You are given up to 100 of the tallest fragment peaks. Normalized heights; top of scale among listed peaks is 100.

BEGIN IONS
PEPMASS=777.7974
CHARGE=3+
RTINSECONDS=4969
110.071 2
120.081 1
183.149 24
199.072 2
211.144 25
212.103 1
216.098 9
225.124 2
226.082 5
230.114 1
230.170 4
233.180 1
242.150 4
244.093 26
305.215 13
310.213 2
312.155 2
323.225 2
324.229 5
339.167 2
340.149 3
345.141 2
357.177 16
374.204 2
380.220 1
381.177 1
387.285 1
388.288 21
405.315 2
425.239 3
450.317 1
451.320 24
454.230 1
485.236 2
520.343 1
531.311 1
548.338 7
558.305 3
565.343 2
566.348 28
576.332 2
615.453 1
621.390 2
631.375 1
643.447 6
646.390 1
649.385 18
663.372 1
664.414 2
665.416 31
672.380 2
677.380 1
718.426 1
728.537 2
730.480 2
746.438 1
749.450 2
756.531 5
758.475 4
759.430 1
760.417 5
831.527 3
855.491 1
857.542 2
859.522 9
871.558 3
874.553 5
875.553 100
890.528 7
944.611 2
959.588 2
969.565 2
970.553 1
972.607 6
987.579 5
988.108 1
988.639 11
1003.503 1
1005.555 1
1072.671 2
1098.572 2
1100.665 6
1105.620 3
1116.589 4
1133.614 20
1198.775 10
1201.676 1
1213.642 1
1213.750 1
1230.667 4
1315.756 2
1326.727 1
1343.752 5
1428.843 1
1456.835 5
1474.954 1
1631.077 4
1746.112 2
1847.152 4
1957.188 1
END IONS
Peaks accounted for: internal PI-CO (183.149), internal PI (211.144), internal QT-H2O (212.103), a2 (216.098), b2-H2O (226.082), internal QT (230.114), internal LQ (242.150), b2 (244.093), intact tag (305.215), internal PLV (310.213), internal PII (324.229), b3-H2O (339.167), b3-NH3 (340.149), internal QTD (345.141), b3 (357.177), internal PLVD (425.239), y1 (451.320), b4 (485.236), y2-H2O (548.338), b7-H2O(2+) (558.305), y2 (566.348), internal TDK[+304.2071]-H2O (631.375), internal K[+304.2071]PI (643.447), internal TDK[+304.2071] (649.385), b9-H2O(2+) (663.372), y3 (665.416), b9(2+) (672.380), internal TDK[+304.2071]P (746.438), internal K[+304.2071]PII (756.531), internal DK[+304.2071]PI (758.475), y5-H2O (857.542), y5 (875.553), y12(2+) (988.108), y6 (988.639), y14-NH3(2+) (1100.665), a7 (1105.620), b7-NH3 (1116.589), b7 (1133.614), y8 (1198.775), b8-NH3 (1213.642), b8 (1230.667), a9 (1315.756), b9-NH3 (1326.727), b9 (1343.752), a10 (1428.843), b10 (1456.835), y9 (1631.077), y10 (1746.112), y11 (1847.152), y12-H2O (1957.188)
Rank 1: NELQTDK[+304.2071]PIIPLVDK[+304.2071]
Assignment confidence: 0.99
Modifications: a TMTpro tag on K7 and a TMTpro tag on K15 | Share of listed intensity explained: 78% | Bond coverage: 12 of 14 | Precursor neutral mass: 2330.370 Da | Order not fixed by the main ion series: N1-E2, P11-L12

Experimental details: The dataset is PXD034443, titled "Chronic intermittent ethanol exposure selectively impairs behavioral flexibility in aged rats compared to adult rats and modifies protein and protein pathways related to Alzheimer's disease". organism=Rattus norvegicus. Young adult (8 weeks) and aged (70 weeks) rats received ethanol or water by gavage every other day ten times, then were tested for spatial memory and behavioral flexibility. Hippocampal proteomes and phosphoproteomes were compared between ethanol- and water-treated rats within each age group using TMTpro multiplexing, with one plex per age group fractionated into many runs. Experimental condition: material: hippocampus; time: young adult (8 weeks old at start); tmt mix: ethanol gavage and water gavage rats; fraction: 2. The proteins were cleaved with trypsin. What were the spectra measured on? Q Exactive HF.